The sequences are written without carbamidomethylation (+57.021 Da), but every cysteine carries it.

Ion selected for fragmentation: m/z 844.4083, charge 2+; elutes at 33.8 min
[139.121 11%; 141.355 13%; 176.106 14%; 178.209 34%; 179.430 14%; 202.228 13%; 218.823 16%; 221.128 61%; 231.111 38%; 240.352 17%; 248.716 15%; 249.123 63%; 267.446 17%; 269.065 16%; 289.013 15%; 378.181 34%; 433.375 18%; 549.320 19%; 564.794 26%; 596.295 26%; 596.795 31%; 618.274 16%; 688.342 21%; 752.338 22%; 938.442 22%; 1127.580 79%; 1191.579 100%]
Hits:
- FTFTPGVSVHSYAM[Oxidation]K (0.90)
PTMs: oxidation on M14; Chemical formula: C78H114N18O22S; Calculated monoisotopic mass: 1686.8076 Da; Error: -3.3 ppm; Matched intensity: 64%; Taxon: Flavobacterium johnsoniae; Order not fixed by the main ion series: F1-T2, F3-T4, P5-V7, S8-V9, H10-K15
Labelled peaks: 221.13 = a2 | 231.11 = b2-H2O | 249.12 = b2 | 378.18 = b3-H2O | 596.30 = y11(2+) | 596.80 = y11(2+) M+1 | 688.34 = y6-CH4SO | 752.34 = y6 | 938.44 = y8 | 1127.58 = y11-CH4SO | 1191.58 = y11

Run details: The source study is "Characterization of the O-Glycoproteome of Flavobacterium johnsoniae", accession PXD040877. Sample species: Flavobacterium johnsoniae UW101. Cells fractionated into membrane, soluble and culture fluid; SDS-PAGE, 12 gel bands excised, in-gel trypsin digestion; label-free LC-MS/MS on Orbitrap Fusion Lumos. For digestion, trypsin was used. The peptides were measured on Orbitrap Fusion Lumos.